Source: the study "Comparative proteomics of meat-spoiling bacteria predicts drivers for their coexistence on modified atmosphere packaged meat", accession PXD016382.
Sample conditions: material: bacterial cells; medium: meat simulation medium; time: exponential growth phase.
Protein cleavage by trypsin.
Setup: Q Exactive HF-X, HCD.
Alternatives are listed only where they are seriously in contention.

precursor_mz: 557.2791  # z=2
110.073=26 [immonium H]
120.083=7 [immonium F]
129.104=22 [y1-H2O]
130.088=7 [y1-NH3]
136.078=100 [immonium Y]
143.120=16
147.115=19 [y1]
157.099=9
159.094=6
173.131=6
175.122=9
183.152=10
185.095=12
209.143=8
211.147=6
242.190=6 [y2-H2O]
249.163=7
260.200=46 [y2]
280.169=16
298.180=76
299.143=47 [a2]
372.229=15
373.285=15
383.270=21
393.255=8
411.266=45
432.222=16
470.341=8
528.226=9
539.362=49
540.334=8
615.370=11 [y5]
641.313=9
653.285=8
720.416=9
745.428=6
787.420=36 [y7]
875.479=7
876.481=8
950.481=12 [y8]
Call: YYGN[Deamidated]FHALK, 98%
Modified residues: deamidation on N4
Formula: C54H72N12O14
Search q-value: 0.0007
Measured neutral mass: 1112.544 Da